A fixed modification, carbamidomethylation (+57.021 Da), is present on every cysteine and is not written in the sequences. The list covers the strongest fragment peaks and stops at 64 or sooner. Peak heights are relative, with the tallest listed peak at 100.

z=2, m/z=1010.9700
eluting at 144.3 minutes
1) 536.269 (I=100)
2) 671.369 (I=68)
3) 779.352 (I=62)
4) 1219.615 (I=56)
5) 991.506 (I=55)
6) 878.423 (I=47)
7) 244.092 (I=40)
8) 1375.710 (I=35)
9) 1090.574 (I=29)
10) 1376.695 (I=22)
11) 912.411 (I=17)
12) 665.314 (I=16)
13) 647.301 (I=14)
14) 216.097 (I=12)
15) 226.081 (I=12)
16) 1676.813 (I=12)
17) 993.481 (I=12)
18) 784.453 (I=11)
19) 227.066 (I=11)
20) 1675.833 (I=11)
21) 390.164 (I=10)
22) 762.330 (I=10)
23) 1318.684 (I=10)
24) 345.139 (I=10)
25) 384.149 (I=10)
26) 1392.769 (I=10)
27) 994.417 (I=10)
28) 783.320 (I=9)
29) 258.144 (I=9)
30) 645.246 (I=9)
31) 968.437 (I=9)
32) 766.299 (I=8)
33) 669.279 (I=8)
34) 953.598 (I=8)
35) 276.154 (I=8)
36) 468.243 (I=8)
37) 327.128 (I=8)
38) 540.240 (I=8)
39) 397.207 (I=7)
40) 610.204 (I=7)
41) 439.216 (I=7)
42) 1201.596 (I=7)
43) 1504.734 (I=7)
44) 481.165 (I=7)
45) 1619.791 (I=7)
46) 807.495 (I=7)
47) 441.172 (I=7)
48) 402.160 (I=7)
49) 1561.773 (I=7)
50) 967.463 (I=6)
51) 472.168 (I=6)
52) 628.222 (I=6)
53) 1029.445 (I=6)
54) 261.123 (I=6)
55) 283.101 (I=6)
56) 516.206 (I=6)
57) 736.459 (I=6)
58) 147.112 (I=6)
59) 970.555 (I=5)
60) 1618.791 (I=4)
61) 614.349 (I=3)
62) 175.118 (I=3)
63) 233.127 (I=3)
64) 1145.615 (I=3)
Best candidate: NETGGGEGVEVLVNEPYEK as its M+1 isotope
How sure: 0.90
Modifications: none; Calculated mass: 2018.9433 Da; Matched intensity: 70%; Backbone bonds with an ion: 17 of 18; Measured neutral mass: 2019.925 Da (M+1 peak); Residues the ladder does not order: N1-E2
Interpreted peaks:
ion	m/z
y1	147.112
a2	216.097
b2-H2O	226.081
b2-NH3	227.066
internal PY-CO	233.127
b2	244.092
y2-H2O	258.144
internal PY	261.123
y2	276.154
b3-H2O	327.128
b3	345.139
b4-H2O	384.149
internal EPY	390.164
b4	402.160
y3	439.216
b5-H2O	441.172
b6	516.206
y4	536.269
b7-NH3	628.222
b7	645.246
y5-H2O	647.301
y5	665.314
y6-NH3	762.330
y6	779.352
b9-H2O	783.320
y7	878.423
y8	991.506
b11	1029.445
y9	1090.574
y10-H2O	1201.596
y10	1219.615
y11	1318.684
y12	1375.710
y13	1504.734
y14	1561.773
y15	1618.791
y15 13C	1619.791

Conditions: Species sampled: Homo sapiens. Which fragmentation method? HCD.